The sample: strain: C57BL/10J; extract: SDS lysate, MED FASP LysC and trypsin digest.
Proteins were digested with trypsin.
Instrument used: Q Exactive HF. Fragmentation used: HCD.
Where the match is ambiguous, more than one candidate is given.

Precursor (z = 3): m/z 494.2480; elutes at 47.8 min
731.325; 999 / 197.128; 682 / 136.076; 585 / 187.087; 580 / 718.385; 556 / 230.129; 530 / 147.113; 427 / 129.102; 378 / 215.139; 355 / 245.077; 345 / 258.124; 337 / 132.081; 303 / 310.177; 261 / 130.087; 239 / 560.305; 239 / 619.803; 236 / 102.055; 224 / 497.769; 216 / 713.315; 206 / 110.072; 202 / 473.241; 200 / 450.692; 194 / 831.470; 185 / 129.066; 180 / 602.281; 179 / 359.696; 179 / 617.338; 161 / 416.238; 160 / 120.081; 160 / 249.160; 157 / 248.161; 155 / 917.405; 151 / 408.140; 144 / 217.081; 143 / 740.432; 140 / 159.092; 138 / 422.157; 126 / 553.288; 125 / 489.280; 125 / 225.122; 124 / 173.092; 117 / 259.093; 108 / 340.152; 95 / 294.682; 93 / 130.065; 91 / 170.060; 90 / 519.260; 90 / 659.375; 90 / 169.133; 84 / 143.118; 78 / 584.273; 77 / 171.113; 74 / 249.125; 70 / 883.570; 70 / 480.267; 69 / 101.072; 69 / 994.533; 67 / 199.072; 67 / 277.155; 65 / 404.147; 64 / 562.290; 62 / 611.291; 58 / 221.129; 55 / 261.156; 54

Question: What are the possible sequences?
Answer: EIDEYITQARDK, 99%

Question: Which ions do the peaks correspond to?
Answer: {"imm(Y)": 136.076, "y6": 718.385, "y1": 147.113, "y1-H2O": 129.102, "a2": 215.139, "y1-NH3": 130.087, "y10 2+": 619.803, "a1": 102.055, "y8 2+": 497.769, "y7": 831.470, "y6 2+": 359.696, "y5": 617.338, "y7 2+": 416.238, "internal-DEY": 408.140, "y9-H2O 2+": 553.288, "y4": 489.280, "b2-H2O": 225.122, "b3-H2O": 340.152, "imm(Q)": 101.072, "y8": 994.533, "y9 2+": 562.290, "y10-NH3 2+": 611.291}
Likely co-fragmented peptide: AWEEYYK, 2+, precursor 494.73. Ions: b2 258.124, y2 310.177, y3 473.241, y4 602.281, y5 731.325, y6 917.405